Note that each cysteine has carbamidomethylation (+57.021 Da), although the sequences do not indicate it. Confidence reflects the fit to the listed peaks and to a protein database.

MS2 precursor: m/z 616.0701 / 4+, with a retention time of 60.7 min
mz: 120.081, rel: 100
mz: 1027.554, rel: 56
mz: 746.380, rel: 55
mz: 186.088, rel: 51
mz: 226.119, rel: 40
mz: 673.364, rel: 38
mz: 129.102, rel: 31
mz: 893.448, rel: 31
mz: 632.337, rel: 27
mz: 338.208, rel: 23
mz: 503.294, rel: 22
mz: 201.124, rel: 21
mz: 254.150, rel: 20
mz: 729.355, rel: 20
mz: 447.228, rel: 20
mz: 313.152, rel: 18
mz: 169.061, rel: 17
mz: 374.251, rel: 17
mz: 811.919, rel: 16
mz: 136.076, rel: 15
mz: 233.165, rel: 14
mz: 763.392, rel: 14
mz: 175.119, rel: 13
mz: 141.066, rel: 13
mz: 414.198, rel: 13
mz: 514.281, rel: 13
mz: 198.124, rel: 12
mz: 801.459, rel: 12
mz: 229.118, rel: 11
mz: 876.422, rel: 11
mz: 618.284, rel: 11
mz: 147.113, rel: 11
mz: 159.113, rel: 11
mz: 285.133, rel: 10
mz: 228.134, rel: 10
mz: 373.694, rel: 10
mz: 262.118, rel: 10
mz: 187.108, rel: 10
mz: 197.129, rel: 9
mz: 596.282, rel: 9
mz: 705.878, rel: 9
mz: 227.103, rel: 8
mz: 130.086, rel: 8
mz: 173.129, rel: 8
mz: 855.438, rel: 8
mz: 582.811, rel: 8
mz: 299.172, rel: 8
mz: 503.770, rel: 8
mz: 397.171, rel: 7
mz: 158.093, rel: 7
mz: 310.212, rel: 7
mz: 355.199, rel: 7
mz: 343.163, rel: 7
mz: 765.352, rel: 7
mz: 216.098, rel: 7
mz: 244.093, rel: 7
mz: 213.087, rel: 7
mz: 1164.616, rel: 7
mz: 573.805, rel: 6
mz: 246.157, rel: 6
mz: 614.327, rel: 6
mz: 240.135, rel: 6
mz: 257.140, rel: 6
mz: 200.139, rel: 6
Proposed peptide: ANLDLPQSPN[Deamidated]VFHPEKPSAVGSR
Match confidence: secure
Share of listed intensity explained: 44%; Bonds covered: 12 of 22; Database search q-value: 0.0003; Source protein: Cytoplasmic filament protein A (cfpA, Q73PF7); Position in protein: 2-24; Taxon: Treponema denticola; Observed mass: 2460.251 Da; Order taken from the database: A1-N2, L5-Q7, V11-F12, P14-E15, P17-S22
Fragment assignments: y(1) = 175.119 | y(7) = 673.364 | y(8) = 801.459 | y(10) = 1027.554 | y(10)(2+) = 514.281 | y(11) = 1164.616 | y(11)(2+) = 582.811 | y(13)(2+) = 705.878 | y(14)(2+) = 763.392 | y(15)(2+) = 811.919 | y(16)(2+) = 855.438 | b(2) = 186.088 | b(3) = 299.172 | b(4) = 414.198 | y(11)-H2O(2+) = 573.805 | b(2)-NH3 = 169.061 | b(4)-NH3 = 397.171 | a(2) = 158.093 | int. AVG = 228.134 | int. PQS = 313.152 | int. NLD = 343.163 | int. PEK = 355.199 | int. PN[Deamidated]VFH = 596.282 | imm(F) = 120.081

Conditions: Sampled organism(s): Treponema denticola ATCC 35405. The sample: strain: ATCC 35405. Protease for the digest: trypsin. Instrument = Q Exactive; fragmentation = HCD.